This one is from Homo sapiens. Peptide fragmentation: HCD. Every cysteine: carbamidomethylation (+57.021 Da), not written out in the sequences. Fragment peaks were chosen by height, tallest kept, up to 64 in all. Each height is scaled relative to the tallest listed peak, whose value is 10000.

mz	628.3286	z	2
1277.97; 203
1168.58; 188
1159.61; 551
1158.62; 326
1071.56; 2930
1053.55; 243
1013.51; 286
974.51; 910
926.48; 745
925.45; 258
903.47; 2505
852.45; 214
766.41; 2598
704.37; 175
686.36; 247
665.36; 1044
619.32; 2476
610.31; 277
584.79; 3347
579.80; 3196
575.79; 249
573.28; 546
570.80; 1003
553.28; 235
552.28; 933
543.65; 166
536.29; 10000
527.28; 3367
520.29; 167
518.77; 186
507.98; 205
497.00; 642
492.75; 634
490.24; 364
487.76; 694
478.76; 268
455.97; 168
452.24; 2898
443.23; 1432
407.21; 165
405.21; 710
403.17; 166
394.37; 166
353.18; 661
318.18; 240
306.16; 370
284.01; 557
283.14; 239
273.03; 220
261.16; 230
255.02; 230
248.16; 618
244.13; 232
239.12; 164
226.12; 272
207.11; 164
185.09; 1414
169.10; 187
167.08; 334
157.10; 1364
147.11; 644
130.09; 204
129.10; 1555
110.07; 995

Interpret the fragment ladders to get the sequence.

From precursor m/z 628.3286 and charge 2+, the neutral mass comes to 1254.643 Da.

Beginning at water plus a proton (19.018), read the y ions from the C-terminus:
y1 147.11: +128.09 = K
y2 261.16: +114.05 = N
y3 318.18: +57.02 = G
y4 405.21: +87.03 = S
y5 552.28: +147.07 = F
y6 665.36: +113.08 = L/I
y7 766.41: +101.05 = T
y8 903.47: +137.06 = H
y9 974.51: +71.04 = A
y10 1071.56: +97.05 = P
The gap from the last y ion to the whole peptide (MH+) is 184.09, which corresponds to possibly P + S

b-ion ladder, read starting at the N-terminus, from a single proton (1.007):
b2 185.09: +184.08 = possibly P + S
b4 353.18: +168.09 = possibly A + P
b5 490.24: +137.06 = H
b7 704.37: +214.13 = possibly L/I + T

What the steps support is <gap 184.08>PAHTLFSGNK; they leave the rest open. Any L could be I.

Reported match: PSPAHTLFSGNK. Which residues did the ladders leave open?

PS weighs 184.085, for the gap of 184.08.
Its calculated mass is 1254.636 Da, and the precursor gives 1254.643.

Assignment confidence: 99%
Assigned peaks:
ion	m/z
y1 +K	147.11
y2 +N	261.16
y3 +G	318.18
y4 +S	405.21
y5 +F	552.28
y6 +L	665.36
y7 +T	766.41
y8 +H	903.47
y8 2+	452.24
y9 +A	974.51
y9 2+	487.76
y10 +P	1071.56
y10 2+	536.29
y11 2+ +S	579.80
b2 +PS	185.09
b4 +PA	353.18
b5 +H	490.24
b7 +TL	704.37
y1-H2O	129.10
y1-NH3	130.09
y2-NH3	244.13
y8-H2O 2+	443.23
y9-H2O 2+	478.76
y10-H2O	1053.55
y10-H2O 2+	527.28
y11-H2O 2+	570.80
b2-H2O	167.08
b6-H2O	573.28
b7-H2O	686.36
a2	157.10
p-H2O 2+	619.32
internal PA	169.10
internal HT	239.12
internal PAH	306.16
internal PAHTL	520.29
imm H	110.07